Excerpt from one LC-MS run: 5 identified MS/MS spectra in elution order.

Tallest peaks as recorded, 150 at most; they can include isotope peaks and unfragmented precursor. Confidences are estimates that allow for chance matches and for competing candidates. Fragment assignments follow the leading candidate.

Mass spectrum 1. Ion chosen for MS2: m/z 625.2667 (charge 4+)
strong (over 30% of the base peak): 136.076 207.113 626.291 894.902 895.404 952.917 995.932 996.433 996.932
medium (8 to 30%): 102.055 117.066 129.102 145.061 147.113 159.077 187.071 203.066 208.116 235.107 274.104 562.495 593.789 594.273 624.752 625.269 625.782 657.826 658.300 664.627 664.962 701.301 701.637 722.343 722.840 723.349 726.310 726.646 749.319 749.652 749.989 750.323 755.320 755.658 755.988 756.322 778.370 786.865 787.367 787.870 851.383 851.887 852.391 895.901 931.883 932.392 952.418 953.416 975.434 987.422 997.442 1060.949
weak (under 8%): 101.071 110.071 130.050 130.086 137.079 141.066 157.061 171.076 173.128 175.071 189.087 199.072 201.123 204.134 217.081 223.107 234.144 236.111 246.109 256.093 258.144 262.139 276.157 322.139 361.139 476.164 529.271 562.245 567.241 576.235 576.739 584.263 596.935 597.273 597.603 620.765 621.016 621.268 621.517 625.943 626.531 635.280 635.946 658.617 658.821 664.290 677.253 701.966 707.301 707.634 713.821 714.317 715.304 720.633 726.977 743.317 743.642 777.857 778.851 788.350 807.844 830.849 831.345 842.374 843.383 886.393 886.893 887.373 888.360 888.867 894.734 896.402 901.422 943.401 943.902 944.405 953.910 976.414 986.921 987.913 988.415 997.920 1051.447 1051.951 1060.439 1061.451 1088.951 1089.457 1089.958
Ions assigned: 101.071 is immonium Q; 102.055 is immonium E; 117.066 is internal SG-CO; 129.102 is y1-H2O; 130.086 is y1-NH3; 136.076 is immonium Y; 137.079 is immonium Y isotope; 145.061 is internal SG; 147.113 is y1; 159.077 is internal GE-CO; 175.071 is internal SD-CO; 187.071 is internal GE; 189.087 is internal ES-CO; 199.072 is internal ES-H2O; 203.066 is internal SD; 207.113 is a2; 208.116 is a2 isotope; 217.081 is internal ES; 235.107 is b2; 236.111 is b2 isotope; 256.093 is internal SGE-H2O; 258.144 is y2-H2O; 274.104 is internal SGE; 276.157 is y2; 322.139 is b3; 529.271 is y9++; 593.789 is y10++; 596.935 is y15+++; 597.273 is y15+++ isotope; 597.603 is y15+++ 2nd isotope; 620.765 is prec-H2O++++; 621.016 is prec-NH3++++; 621.268 is prec-NH3++++ isotope; 621.517 is prec-NH3++++ 2nd isotope; 625.269 is prec++++; 635.280 is y16+++; 657.826 is y11++; 664.290 is y17+++; 707.301 is y18+++; 707.634 is y18+++ isotope; 713.821 is y12-NH3++; 714.317 is y12-NH3++ isotope; 722.343 is y12++; 722.840 is y12++ isotope; 726.310 is y19+++; 726.646 is y19+++ isotope; 726.977 is y19+++ 2nd isotope; 755.320 is y20+++; 755.658 is y20+++ isotope; 755.988 is y20+++ 2nd isotope; 756.322 is y20+++ 3rd isotope; 777.857 is y13-H2O++; 786.865 is y13++; 787.367 is y13++ isotope; 787.870 is y13++ 2nd isotope; 842.374 is y14-H2O++; 851.383 is y14++; 851.887 is y14++ isotope; 852.391 is y14++ 2nd isotope; 886.393 is y15-NH3++; 886.893 is y15-NH3++ isotope; 894.902 is y15++; 895.404 is y15++ isotope; 895.901 is y15++ 2nd isotope; 896.402 is y15++ 3rd isotope; 943.401 is y16-H2O++; 943.902 is y16-H2O++ isotope; 944.405 is y16-H2O++ 2nd isotope; 952.418 is y16++; 952.917 is y16++ isotope; 953.416 is y16++ 2nd isotope; 953.910 is y16++ 3rd isotope; 986.921 is y17-H2O++; 987.422 is y17-NH3++; 995.932 is y17++; 996.433 is y17++ isotope; 996.932 is y17++ 2nd isotope; 997.442 is y17++ 3rd isotope; 1051.447 is y18-H2O++; 1051.951 is y18-H2O++ isotope; 1060.439 is y18++; 1060.949 is y18++ isotope; 1061.451 is y18++ 2nd isotope; 1088.951 is y19++; 1089.457 is y19++ isotope; 1089.958 is y19++ 2nd isotope
Possible sequences:
* AYSGESDSEEEQERGGPEREEK (firm)

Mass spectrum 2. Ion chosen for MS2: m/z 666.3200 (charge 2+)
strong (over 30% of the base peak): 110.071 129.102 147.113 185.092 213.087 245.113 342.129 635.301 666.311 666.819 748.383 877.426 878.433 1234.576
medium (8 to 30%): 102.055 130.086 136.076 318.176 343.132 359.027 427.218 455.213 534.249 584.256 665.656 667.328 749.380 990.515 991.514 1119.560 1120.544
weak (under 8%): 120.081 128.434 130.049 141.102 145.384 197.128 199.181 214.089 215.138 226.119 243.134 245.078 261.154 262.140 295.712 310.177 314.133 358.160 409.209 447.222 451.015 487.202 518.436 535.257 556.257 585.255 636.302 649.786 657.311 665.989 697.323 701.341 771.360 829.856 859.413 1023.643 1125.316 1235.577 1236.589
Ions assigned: 102.055 is immonium E; 129.102 is y1-H2O; 130.086 is y1-NH3; 147.113 is y1; 185.092 is a2; 197.128 is internal IT-H2O; 213.087 is b2; 214.089 is b2 isotope; 215.138 is internal IT; 243.134 is internal EI; 245.078 is internal DE; 261.154 is y2; 314.133 is a3; 318.176 is y3; 342.129 is b3; 343.132 is b3 isotope; 358.160 is internal DEI; 427.218 is a4; 447.222 is y4; 455.213 is b4; 487.202 is internal DEIE; 534.249 is y5; 535.257 is y5 isotope; 556.257 is a5; 584.256 is b5; 585.255 is b5 isotope; 635.301 is y6; 636.302 is y6 isotope; 657.311 is prec-H2O++; 748.383 is y7; 749.380 is y7 isotope; 859.413 is y8-H2O; 877.426 is y8; 878.433 is y8 isotope; 990.515 is y9; 991.514 is y9 isotope; 1119.560 is y10; 1234.576 is y11; 1235.577 is y11 isotope; 1236.589 is y11 2nd isotope
Possible sequences:
* PDEIEITSEGNK (firm)

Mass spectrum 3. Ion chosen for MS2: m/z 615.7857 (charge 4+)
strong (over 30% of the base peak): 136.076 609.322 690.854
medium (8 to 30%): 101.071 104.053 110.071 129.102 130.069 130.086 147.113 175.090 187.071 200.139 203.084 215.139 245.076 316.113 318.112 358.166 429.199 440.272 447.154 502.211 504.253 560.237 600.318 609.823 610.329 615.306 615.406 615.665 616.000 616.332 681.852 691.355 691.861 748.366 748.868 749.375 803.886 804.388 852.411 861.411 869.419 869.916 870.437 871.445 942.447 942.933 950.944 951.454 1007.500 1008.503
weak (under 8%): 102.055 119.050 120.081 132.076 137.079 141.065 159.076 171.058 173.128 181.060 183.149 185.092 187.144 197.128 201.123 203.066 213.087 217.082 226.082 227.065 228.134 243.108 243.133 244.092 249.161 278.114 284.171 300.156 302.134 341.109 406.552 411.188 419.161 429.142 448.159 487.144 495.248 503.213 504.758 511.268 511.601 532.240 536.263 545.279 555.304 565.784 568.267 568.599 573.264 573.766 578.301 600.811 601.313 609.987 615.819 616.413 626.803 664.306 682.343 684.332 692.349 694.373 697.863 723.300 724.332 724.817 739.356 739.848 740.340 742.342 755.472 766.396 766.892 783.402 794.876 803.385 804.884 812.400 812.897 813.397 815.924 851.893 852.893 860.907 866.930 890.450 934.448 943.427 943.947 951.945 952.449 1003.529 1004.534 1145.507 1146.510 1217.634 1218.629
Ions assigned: 101.071 is immonium Q; 102.055 is immonium E; 104.053 is immonium M; 110.071 is immonium H; 129.102 is y1-H2O; 130.086 is y1-NH3; 136.076 is immonium Y; 137.079 is immonium Y isotope; 147.113 is y1; 159.076 is internal AD-CO; 175.090 is a2; 187.071 is internal AD; 203.084 is b2; 215.139 is internal EL-CO; 217.082 is internal DE-CO; 227.065 is internal DE-H2O; 243.108 is internal NQ; 243.133 is internal EL; 244.092 is internal QD; 245.076 is internal DE; 278.114 is internal YN; 284.171 is y2; 316.113 is internal ADE; 318.112 is b3; 406.552 is y10+++; 419.161 is a4; 429.142 is b4-H2O; 429.199 is internal ADEL; 440.272 is y3; 447.154 is b4; 448.159 is b4 isotope; 495.248 is y8-H2O++; 504.253 is y8++; 504.758 is y8++ isotope; 511.268 is internal YPIH; 532.240 is a5; 555.304 is y4; 560.237 is b5; 600.318 is y10-H2O++; 600.811 is y10-NH3++; 601.313 is y10-NH3++ isotope; 609.322 is y10++; 609.823 is y10++ isotope; 610.329 is y10++ 2nd isotope; 681.852 is y11-H2O++; 682.343 is y11-NH3++; 690.854 is y11++; 691.355 is y11++ isotope; 691.861 is y11++ 2nd isotope; 723.300 is b6; 739.356 is y12-H2O++; 739.848 is y12-NH3++; 748.366 is y12++; 748.868 is y12++ isotope; 749.375 is y12++ 2nd isotope; 783.402 is y6; 803.385 is y13-H2O++; 803.886 is y13-NH3++; 804.388 is y13-NH3++ isotope; 804.884 is y13-NH3++ 2nd isotope; 812.400 is y13++; 812.897 is y13++ isotope; 813.397 is y13++ 2nd isotope; 860.907 is y14-NH3++; 861.411 is y14-NH3++ isotope; 869.419 is y14++; 869.916 is y14++ isotope; 870.437 is y7; 871.445 is y7 isotope; 950.944 is y15++; 951.454 is y15++ isotope; 1007.500 is y8; 1008.503 is y8 isotope; 1217.634 is y10; 1218.629 is y10 isotope
Possible sequences:
* MADELYNQDYPIHSVEDRHK (firm)

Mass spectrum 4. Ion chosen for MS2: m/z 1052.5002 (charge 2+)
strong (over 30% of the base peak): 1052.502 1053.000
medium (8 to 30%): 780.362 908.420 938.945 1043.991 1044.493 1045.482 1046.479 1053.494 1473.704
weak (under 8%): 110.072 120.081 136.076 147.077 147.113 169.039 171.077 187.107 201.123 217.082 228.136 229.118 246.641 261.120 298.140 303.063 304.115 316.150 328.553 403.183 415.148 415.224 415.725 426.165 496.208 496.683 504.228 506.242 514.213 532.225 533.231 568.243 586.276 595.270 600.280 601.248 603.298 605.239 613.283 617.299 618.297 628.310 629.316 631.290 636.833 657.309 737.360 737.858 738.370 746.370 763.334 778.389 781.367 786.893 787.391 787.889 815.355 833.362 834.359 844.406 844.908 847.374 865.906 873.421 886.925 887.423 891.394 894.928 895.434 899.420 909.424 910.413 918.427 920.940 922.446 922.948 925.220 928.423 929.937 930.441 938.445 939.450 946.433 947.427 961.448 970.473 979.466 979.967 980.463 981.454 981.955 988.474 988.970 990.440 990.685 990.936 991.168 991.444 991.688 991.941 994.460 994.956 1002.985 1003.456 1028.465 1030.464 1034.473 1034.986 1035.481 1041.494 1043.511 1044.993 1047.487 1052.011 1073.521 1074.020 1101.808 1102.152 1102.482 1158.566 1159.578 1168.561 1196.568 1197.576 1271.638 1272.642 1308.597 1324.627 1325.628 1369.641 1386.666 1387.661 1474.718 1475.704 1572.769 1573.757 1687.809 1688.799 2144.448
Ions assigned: 110.072 is immonium H; 136.076 is immonium Y; 147.077 is y1; 187.107 is internal VS; 201.123 is a2; 217.082 is internal ES; 229.118 is b2; 261.120 is y2; 298.140 is b3-H2O; 304.115 is internal STD; 316.150 is b3; 403.183 is internal STDV; 504.228 is a5; 514.213 is b5-H2O; 532.225 is b5; 533.231 is b5 isotope; 600.280 is y5-NH3; 603.298 is a6; 613.283 is b6-H2O; 617.299 is y5; 618.297 is y5 isotope; 631.290 is b6; 737.360 is y12++; 737.858 is y12++ isotope; 763.334 is y6-NH3; 778.389 is y13-NH3++; 780.362 is y6; 781.367 is y6 isotope; 786.893 is y13++; 787.391 is y13++ isotope; 787.889 is y13++ 2nd isotope; 833.362 is b8; 834.359 is b8 isotope; 844.406 is y14++; 844.908 is y14++ isotope; 886.925 is b15++; 887.423 is b15++ isotope; 891.394 is y7-NH3; 894.928 is y15++; 895.434 is y15++ isotope; 908.420 is y7; 909.424 is y7 isotope; 922.446 is b16++; 922.948 is b16++ isotope; 928.423 is b9-H2O; 929.937 is y16-NH3++; 930.441 is y16-NH3++ isotope; 938.445 is y16++; 938.945 is y16++ isotope; 939.450 is y16++ 2nd isotope; 946.433 is b9; 970.473 is b17-H2O++; 979.466 is b17++; 979.967 is b17++ isotope; 980.463 is b17++ 2nd isotope; 994.460 is y17-NH3++; 994.956 is y17-NH3++ isotope; 1028.465 is y8-NH3; 1041.494 is b10-H2O; 1043.991 is prec-NH3++; 1044.493 is prec-NH3++ isotope; 1044.993 is prec-NH3++ 2nd isotope; 1045.482 is y8; 1046.479 is y8 isotope; 1047.487 is y8 2nd isotope; 1052.502 is prec++; 1053.000 is prec++ isotope; 1053.494 is prec++ 2nd isotope; 1158.566 is y9; 1159.578 is y9 isotope; 1196.568 is b11; 1197.576 is b11 isotope; 1271.638 is y10; 1272.642 is y10 isotope; 1324.627 is b12; 1325.628 is b12 isotope; 1369.641 is y11-NH3; 1386.666 is y11; 1387.661 is y11 isotope; 1473.704 is y12; 1474.718 is y12 isotope; 1572.769 is y13; 1687.809 is y14; 1688.799 is y14 isotope
Possible sequences:
* VESTDVSDLLHQYREANQ (firm)

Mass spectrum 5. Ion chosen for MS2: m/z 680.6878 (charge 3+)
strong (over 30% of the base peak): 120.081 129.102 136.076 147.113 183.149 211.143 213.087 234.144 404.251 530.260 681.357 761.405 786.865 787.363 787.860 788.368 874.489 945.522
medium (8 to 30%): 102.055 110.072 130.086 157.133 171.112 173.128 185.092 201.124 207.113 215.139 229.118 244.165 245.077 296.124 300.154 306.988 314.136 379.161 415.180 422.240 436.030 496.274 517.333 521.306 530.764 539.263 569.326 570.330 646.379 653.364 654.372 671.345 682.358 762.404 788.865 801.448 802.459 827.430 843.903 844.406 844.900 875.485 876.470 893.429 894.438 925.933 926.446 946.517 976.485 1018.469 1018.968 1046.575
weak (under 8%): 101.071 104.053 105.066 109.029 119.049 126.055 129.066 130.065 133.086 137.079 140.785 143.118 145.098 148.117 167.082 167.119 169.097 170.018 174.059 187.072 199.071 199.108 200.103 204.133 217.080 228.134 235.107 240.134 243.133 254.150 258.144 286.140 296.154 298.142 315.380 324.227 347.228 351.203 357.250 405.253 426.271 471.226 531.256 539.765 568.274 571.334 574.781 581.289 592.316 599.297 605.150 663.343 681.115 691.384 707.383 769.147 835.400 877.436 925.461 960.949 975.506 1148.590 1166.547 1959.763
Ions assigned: 102.055 is immonium E; 129.102 is y1-H2O; 130.086 is y1-NH3; 147.113 is y1; 148.117 is y1 isotope; 183.149 is a2; 211.143 is b2; 234.144 is y2; 240.134 is internal GLS-H2O; 258.144 is internal GLS; 286.140 is internal IGN(+0.98); 296.124 is internal PDT-H2O; 300.154 is internal ALD; 314.136 is internal PDT; 324.227 is b3; 347.228 is y3; 404.251 is y4; 405.253 is y4 isotope; 415.180 is internal PDTT; 496.274 is b5; 517.333 is y5; 592.316 is b7-H2O; 646.379 is y6; 663.343 is b8-H2O; 671.345 is y13-H2O++; 761.405 is y7; 762.404 is y7 isotope; 874.489 is y8; 875.485 is y8 isotope; 893.429 is b10; 894.438 is b10 isotope; 945.522 is y9; 976.485 is b11-H2O; 1046.575 is y10; 1166.547 is b13
Possible sequences:
* PIIGN(+0.98)GGAPDTTALDELGLSK (firm)

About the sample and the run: Organism of origin: Homo sapiens. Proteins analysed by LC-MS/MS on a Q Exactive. Recorded for this sample: method: Q Exactive, LC-MS/MS. Ion dissociation was performed by HCD.